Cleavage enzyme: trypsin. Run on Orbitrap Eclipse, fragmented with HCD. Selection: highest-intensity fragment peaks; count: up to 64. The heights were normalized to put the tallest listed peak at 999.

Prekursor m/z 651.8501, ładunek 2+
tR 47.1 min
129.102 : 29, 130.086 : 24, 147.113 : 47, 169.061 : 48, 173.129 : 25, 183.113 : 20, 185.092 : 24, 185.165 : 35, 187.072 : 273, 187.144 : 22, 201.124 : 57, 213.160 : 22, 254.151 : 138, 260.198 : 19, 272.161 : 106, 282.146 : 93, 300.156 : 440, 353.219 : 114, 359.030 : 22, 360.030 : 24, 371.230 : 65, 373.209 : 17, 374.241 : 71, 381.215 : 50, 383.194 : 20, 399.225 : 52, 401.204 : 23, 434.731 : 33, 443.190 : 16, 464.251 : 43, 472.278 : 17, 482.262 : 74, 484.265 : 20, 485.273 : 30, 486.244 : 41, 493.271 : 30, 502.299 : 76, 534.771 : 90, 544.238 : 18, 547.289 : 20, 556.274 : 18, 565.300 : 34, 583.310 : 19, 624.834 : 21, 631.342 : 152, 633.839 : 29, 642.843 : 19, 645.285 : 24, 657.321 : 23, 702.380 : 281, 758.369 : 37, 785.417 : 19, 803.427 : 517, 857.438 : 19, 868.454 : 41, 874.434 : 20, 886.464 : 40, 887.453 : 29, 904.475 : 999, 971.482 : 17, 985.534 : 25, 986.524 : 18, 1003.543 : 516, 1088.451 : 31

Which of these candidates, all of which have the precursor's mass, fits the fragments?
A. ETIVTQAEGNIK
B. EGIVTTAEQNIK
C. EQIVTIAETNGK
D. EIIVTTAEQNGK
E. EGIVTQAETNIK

Option: B; peptide: EGIVTTAEQNIK. Matched fragment ions of the b and y series: 4 for A, 12 for B, 2 for C, 2 for D and 9 for E.

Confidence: secure
Explained peaks: 129.102 y1-H2O | 130.086 y1-NH3 | 147.113 y1 | 169.061 b2-H2O | 173.129 int(VT-CO) | 183.113 int(VT-H2O) | 185.165 int(IV-CO) | 187.072 b2 | 201.124 int(VT) | 213.160 int(IV) | 260.198 y2 | 272.161 a3 | 282.146 b3-H2O | 300.156 b3 | 371.230 a4 | 373.209 int(VTTA) | 374.241 y3 | 381.215 b4-H2O | 399.225 b4 | 443.190 int(AEQN) | 482.262 b5-H2O | 485.273 y4-NH3 | 493.271 y9-H2O²⁺ | 502.299 y4 | 583.310 b6-H2O | 631.342 y5 | 642.843 precursor-H2O²⁺ | 702.380 y6 | 785.417 y7-H2O | 803.427 y7 | 886.464 y8-H2O | 887.453 y8-NH3 | 904.475 y8 | 985.534 y9-H2O | 986.524 y9-NH3 | 1003.543 y9